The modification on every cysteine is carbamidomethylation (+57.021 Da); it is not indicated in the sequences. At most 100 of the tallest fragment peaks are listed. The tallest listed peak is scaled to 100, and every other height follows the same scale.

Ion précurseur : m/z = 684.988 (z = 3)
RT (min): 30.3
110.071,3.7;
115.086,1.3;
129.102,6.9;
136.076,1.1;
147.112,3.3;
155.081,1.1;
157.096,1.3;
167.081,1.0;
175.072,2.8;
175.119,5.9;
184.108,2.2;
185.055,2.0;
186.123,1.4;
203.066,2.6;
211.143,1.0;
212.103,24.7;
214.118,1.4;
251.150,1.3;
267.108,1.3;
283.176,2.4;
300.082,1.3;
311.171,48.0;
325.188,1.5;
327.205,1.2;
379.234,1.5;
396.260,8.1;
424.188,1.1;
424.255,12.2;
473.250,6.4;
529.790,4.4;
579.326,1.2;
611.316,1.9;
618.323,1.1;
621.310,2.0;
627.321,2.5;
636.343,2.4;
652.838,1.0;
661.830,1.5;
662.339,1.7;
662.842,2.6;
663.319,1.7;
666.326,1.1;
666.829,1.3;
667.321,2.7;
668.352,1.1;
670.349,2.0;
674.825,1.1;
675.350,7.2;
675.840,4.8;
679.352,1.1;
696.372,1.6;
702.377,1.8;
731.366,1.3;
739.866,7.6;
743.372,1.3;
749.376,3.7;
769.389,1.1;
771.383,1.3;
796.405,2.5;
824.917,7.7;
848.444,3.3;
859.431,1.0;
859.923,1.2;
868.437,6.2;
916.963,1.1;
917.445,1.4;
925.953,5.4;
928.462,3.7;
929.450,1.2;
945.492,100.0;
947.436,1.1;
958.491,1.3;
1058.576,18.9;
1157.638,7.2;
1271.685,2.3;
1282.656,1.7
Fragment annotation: 175.119 (y1); 611.316 (y10++); 675.350 (y11++); 739.866 (y12++); 796.405 (y13++); 824.917 (y14++); 868.437 (y15++); 925.953 (y16++); 203.066 (b2); 679.352 (y5-NH3); 666.829 (y11-NH3++); 859.431 (y15-H2O++); 859.923 (y15-NH3++); 917.445 (y16-NH3++); 185.055 (b2-H2O); 300.082 (b3-H2O); 175.072 (a2); 110.071 (immonium H)
Candidate: DSDSGLEQMSIGHHIRDR (strong, 90%)
PTMs: none
Molecular formula: C82H133N29O31S
Calculated monoisotopic mass: 2051.9443 Da
Explained intensity: 16%
Bond coverage: 8 of 17
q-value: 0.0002
Measured neutral mass: 2051.942 Da
Stretches of unproven order: D1-S2, M9-D17

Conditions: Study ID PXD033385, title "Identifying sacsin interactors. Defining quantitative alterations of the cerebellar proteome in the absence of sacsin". Organisms in this study: Homo sapiens and Mus musculus. Conditions of this sample: strain: C57BL/6; material: cerebellum; genotype: wild type; extract: whole tissue lysate (8 M urea); method: Orbitrap Exploris 480. The peptides result from digestion with trypsin. Fragmentation | HCD.